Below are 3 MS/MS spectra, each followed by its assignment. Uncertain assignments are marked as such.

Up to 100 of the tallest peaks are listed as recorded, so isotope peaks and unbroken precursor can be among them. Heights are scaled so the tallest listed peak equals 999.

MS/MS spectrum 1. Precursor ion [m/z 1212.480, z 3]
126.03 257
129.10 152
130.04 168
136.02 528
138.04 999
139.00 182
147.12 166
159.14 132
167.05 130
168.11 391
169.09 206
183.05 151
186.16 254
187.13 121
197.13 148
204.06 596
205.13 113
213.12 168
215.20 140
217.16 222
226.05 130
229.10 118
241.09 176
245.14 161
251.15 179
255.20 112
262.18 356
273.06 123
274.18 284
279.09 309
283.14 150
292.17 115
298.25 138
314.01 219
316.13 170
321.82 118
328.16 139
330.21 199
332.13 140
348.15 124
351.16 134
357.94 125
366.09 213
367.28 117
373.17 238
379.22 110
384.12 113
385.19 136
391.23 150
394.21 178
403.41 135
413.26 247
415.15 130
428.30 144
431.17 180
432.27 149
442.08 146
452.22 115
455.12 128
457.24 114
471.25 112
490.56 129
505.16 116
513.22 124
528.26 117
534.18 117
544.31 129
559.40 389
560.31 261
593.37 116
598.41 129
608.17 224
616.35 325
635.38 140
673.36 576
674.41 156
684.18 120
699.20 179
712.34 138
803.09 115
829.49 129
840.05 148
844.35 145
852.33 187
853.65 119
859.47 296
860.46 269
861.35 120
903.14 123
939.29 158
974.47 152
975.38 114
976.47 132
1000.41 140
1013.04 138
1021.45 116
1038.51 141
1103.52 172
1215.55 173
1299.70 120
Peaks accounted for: nothing assigned
Shortlist: no confident match

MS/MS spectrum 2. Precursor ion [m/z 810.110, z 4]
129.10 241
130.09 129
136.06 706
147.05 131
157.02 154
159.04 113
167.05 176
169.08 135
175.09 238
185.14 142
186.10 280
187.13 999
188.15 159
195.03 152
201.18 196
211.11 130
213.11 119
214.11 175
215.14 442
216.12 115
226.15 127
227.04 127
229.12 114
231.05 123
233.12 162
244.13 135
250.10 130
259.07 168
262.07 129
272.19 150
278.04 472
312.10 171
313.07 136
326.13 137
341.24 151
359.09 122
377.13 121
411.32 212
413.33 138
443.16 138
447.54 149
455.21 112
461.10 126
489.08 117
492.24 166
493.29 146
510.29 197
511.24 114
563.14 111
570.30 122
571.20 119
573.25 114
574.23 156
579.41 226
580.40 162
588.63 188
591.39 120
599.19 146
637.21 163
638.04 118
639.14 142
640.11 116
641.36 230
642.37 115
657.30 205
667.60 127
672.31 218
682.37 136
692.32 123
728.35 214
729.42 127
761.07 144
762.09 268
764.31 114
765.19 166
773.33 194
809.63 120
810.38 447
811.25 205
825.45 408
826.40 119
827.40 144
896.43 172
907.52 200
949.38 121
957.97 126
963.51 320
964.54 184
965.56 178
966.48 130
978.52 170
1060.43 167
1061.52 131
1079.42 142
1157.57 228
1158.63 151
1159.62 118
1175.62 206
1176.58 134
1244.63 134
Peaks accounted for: 175.09 y1, 312.10 y2, 411.32 y3, 510.29 y4, 641.36 y5, 728.35 y6, 825.45 y7, 1079.42 y9, 215.14 b2, 492.24 b4, 591.39 b5, 978.52 b8, 1175.62 y11-H3PO4, 187.13 a2, 692.32 a6, 136.06 immonium Y, 642.37 y5 M+1, 729.42 y6 M+1, 826.40 y7 M+1
Shortlist:
1. TLYNVEEEDNTPSTHFSPPSS[Phospho]PSMVVHR - probable, 90%
2. TLYNVEEEDNTPSTHFSPPS[Phospho]SPSMVVHR - unlikely, 10%
Too few site-determining ions to place the modification firmly.
Modified residues: phosphorylation on S21
Elemental formula: C136H206N37O51PS
Cleavages seen: 12 of 27
Taxon: Mus musculus

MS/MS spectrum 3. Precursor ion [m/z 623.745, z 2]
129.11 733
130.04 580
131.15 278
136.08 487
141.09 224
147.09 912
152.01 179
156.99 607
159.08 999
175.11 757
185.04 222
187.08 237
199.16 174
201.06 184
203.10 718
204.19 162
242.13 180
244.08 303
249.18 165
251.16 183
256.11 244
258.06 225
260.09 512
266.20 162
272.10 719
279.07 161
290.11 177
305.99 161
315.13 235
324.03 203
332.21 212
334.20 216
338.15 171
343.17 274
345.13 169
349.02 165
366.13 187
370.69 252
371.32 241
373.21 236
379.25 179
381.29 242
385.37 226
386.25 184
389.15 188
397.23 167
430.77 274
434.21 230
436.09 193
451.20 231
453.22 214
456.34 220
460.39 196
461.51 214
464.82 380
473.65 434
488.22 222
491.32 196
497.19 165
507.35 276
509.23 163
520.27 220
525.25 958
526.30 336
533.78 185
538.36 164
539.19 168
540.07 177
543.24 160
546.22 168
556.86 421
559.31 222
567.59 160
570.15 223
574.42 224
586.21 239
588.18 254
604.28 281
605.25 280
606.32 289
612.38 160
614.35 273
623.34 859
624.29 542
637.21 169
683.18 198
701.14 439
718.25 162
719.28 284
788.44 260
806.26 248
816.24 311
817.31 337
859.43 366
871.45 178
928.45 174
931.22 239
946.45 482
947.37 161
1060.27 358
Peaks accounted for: 147.09 y1, 260.09 y2, 389.15 y3, 604.28 y5, 719.28 y6, 203.10 b2, 290.11 b3, 129.11 y1-H2O, 242.13 y2-H2O, 788.44 y7-H3PO4, 859.43 y8-H3PO4, 946.45 y9-H3PO4, 185.04 b2-H2O, 272.10 b3-H2O, 343.17 b4-H2O, 175.11 a2, 947.37 y9-H3PO4 M+1
Shortlist:
1. SDSAS[Phospho]DSQEIK - likely, 75%
2. SDSASDS[Phospho]QEIK - unlikely, 20%
Too few site-determining ions to place the modification firmly.
Taxon: Mus musculus

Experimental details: Source species: Mus musculus. Data were collected on Orbitrap Fusion Lumos. Low-resolution MS/MS; allow 0.5 m/z on fragment masses.